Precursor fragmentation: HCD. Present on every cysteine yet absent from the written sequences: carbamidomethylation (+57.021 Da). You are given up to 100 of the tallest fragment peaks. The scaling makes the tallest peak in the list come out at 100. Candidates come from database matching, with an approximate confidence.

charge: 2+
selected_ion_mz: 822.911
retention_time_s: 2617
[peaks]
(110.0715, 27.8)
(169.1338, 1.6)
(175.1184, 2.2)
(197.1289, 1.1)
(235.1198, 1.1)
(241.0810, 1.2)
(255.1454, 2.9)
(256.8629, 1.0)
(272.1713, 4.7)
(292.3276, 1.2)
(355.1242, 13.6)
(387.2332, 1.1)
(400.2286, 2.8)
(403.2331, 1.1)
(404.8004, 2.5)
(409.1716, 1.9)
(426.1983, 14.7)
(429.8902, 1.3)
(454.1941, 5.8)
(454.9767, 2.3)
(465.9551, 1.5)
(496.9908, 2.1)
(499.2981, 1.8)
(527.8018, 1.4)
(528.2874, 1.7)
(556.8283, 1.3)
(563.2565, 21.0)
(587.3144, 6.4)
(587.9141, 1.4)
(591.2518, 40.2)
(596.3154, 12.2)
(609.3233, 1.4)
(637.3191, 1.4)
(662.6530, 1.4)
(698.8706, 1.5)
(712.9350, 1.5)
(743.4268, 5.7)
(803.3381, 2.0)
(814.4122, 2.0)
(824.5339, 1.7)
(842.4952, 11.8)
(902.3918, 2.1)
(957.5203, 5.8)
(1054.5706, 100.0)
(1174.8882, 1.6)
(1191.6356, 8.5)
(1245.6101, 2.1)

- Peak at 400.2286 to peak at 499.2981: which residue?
  The interval measures 99.0695 and matches valine (V), residue mass 99.0684.

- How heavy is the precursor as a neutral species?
  The m/z less the proton mass (1.00728), all multiplied by 2, is 1643.807 Da.

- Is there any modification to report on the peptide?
  Yes, the peptide is modified: cyclisation to pyroglutamate on the N-terminus.

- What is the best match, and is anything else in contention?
  [Gln->pyro-Glu]-QENVHPDVMLVQPR
Confidence: high

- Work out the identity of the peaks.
  175.12: y1, 272.17: y2, 400.23: y3, 499.30: y4, 743.43: y6, 842.50: y7, 957.52: y8, 1054.57: y9, 1191.64: y10, 596.32: y10^2, 241.08: b2, 355.12: b3, 454.19: b4, 591.25: b5, 803.34: b7, 902.39: b8, 1245.61: b11, 255.15: y2-NH3, 587.31: y10-H2O^2, 426.20: a4, 563.26: a5, 814.41: parent-NH3^2, 235.12: internal HP, 110.07: immonium H